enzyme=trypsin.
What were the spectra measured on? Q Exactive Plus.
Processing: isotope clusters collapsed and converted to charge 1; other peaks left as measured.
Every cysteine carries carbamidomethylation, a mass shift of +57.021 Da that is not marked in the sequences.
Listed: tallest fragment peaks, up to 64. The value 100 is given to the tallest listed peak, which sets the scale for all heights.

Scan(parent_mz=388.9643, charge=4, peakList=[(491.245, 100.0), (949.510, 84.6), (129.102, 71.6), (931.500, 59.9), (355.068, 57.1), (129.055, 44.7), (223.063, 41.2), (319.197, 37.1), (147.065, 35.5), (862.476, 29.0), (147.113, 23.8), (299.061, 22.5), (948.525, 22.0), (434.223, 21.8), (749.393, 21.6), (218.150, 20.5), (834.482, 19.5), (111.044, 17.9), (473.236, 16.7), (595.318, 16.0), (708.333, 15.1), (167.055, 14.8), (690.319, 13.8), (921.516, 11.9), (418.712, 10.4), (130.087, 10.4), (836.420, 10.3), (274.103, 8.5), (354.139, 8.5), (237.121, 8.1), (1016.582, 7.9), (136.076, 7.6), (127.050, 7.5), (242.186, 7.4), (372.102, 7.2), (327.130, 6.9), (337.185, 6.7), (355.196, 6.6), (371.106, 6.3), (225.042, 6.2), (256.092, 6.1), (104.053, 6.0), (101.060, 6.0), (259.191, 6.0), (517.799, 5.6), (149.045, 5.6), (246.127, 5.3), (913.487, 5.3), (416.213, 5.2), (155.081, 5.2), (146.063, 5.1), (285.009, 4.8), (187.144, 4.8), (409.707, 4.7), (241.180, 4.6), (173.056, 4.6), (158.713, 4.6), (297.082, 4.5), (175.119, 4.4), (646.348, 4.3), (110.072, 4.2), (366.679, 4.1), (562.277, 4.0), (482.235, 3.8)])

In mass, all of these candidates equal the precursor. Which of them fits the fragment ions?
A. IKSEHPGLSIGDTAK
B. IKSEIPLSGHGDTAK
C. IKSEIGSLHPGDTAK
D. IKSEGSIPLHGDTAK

The answer is A. Compare the matched b and y ions: 11 for A, 7 for B, 7 for C and 7 for D.

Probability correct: 0.99
Labelled peaks: 147.113 (y1+), 218.150 (y2+), 319.197 (y3+), 434.223 (y4+), 491.245 (y5+), 246.127 (y5++), 242.186 (b2+), 595.318 (b5+), 749.393 (b7+), 862.476 (b8+), 949.510 (b9+), 129.102 (y1-H2O+), 130.087 (y1-NH3+), 416.213 (y4-H2O+), 473.236 (y5-H2O+), 237.121 (y5-H2O++), 931.500 (b9-H2O+), 834.482 (a8+), 921.516 (a9+), 155.081 (internal PG), 173.056 (internal GD), 256.092 (internal GDT-H2O), 274.103 (internal GDT), 354.139 (internal SEH), 355.196 (internal PGLS), 482.235 (internal KSEH), 110.072 (immonium H)